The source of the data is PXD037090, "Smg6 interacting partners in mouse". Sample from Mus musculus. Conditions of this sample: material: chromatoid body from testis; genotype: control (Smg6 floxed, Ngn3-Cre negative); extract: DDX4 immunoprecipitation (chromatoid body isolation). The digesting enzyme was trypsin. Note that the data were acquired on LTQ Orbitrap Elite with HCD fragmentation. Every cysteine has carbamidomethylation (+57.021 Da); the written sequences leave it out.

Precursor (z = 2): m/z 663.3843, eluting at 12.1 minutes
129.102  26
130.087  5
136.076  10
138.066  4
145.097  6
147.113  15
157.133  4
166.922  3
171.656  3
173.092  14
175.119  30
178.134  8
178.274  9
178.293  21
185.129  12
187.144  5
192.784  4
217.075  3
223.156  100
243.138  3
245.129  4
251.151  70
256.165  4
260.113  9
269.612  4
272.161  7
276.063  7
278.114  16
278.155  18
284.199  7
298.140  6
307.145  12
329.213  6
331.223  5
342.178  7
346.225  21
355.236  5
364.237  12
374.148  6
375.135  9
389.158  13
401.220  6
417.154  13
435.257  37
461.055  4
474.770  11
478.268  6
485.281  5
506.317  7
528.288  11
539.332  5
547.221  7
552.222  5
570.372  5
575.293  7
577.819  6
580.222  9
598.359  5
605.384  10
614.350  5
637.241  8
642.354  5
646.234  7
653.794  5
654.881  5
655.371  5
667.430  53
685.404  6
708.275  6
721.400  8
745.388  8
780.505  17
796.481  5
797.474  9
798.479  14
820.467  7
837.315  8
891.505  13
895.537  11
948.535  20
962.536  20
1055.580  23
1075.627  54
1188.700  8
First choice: HIIAAVKDTVMK
Match confidence: 99%
Modified residues: none
Formula: C59H104N16O16S
Theoretical neutral mass: 1324.7537 Da
Precursor error: +0.3 ppm
Explained intensity: 41%
Cleavages seen: 9 of 11
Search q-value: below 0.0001
Source protein: Transketolase-like protein 2 (Tktl2, Q9D4D4)
Protein positions: 616-627
Neutral mass: 1324.754 Da
Order not shown by the fragments: K7-D8, T9-V10
Ions assigned:
* 129.10 = y1-H2O
* 130.09 = y1-NH3
* 147.11 = y1
* 223.16 = a2
* 251.15 = b2
* 278.16 = y2
* 346.23 = b3-H2O
* 355.24 = IAAV internal
* 364.24 = b3
* 478.27 = y4
* 506.32 = b5
* 575.29 = y5-H2O
* 605.38 = b6
* 654.88 = precursor-NH3++
* 721.40 = y6
* 820.47 = y7
* 891.51 = y8
* 962.54 = y9
* 1075.63 = y10
* 1188.70 = y11
Further peaks fit a co-eluting peptide: TAVCDIPPRGLK (2+), giving b2 173.09, b3 272.16, b5 547.22, y6 667.43, y8 895.54, y9 1055.58